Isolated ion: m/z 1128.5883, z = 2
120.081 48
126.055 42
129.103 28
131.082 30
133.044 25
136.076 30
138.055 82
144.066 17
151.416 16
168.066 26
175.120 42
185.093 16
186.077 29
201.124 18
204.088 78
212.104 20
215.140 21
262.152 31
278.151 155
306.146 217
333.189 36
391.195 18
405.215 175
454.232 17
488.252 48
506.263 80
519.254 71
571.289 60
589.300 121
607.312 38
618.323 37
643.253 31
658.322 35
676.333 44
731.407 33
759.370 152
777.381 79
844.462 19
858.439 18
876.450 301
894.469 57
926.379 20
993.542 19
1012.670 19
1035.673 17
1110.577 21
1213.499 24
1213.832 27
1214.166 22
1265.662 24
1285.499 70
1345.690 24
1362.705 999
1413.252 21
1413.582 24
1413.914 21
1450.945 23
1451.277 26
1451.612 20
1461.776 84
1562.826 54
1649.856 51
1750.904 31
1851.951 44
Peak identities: [(175.120, "y1 +R"), (262.152, "y2 +S"), (391.195, "y3 +E"), (519.254, "y4 +Q"), (618.323, "y5 +V"), (731.407, "y6 +L"), (993.542, "y8 +VY"), (1265.662, "y11 +GSQ"), (1461.776, "y13 +VP"), (1562.826, "y14 +T"), (1649.856, "y15 +S"), (1750.904, "y16 +T"), (1851.951, "y17 +T"), (306.146, "b2 +[Carbamidomethyl]-TF"), (405.215, "b3 +V"), (506.263, "b4 +T"), (607.312, "b5 +T"), (894.469, "b8 +STV"), (1362.705, "b13"), (488.252, "b4-H2O"), (589.300, "b5-H2O"), (676.333, "b6-H2O"), (777.381, "b7-H2O"), (876.450, "b8-H2O"), (131.082, "a1"), (278.151, "a2"), (201.124, "internal VT"), (120.081, "imm F"), (136.076, "imm Y")]
Top candidate: [Carbamidomethyl]-TFVTTSTVPGSQVYLVQESR
Confidence: medium, 70%
Close rivals: none close
Neutral mass: 2255.162 Da

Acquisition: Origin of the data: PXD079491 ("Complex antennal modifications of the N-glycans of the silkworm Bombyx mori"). The analysed material came from Bombyx mori. Recorded for this sample: extract: HILIC glycopeptide enrichment, trypsin in-solution digest. Proteolytic enzyme: trypsin. MS2 spectra: HCD, acquired on Q Exactive HF.